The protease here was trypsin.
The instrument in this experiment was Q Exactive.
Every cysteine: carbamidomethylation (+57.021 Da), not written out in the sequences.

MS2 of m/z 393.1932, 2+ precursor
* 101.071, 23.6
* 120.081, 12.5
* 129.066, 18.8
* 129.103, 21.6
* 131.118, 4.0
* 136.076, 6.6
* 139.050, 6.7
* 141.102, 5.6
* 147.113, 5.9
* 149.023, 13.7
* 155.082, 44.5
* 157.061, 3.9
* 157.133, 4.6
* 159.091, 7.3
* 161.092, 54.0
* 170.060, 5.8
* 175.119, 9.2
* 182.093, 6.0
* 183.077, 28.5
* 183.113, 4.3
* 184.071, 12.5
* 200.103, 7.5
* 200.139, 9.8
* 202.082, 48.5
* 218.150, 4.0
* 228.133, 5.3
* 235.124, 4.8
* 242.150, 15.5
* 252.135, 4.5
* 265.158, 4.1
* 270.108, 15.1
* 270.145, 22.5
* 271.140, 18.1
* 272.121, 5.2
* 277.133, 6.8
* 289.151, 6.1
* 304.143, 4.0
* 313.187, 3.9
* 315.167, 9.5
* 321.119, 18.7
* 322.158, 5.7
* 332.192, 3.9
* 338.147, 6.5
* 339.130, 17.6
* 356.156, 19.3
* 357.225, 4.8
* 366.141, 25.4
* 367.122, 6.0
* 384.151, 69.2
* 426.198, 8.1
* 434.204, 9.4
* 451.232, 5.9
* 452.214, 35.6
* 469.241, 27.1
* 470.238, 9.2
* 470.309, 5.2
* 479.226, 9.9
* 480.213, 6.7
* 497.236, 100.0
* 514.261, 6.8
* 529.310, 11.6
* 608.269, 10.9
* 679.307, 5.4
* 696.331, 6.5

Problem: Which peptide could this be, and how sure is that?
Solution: (pyro)-QASNIQAA
Conf.: 99%

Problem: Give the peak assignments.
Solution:
imm Q: 101.071
a_2: 155.082
y_2: 161.092
b_2: 183.077
int(SN-H2O): 184.071
int(QA): 200.103
int(NI-CO): 200.139
int(SN): 202.082
int(NI): 228.133
int(IQ): 242.150
b_3: 270.108
y_3-H2O: 271.140
y_3-NH3: 272.121
y_3: 289.151
int(IQA): 313.187
int(SNI): 315.167
a_4: 356.156
b_4-H2O: 366.141
b_4-NH3: 367.122
b_4: 384.151
a_5: 469.241
b_5-H2O: 479.226
b_5-NH3: 480.213
b_5: 497.236
b_6-NH3: 608.269
b_7-NH3: 679.307
b_7: 696.331

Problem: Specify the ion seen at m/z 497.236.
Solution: The signal at m/z 497.236 corresponds to b_5, namely the first 5 residues (QASNI), charge 1+.

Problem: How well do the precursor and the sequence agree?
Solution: Since the calculated m/z is 393.1930, the error works out to +0.4 ppm.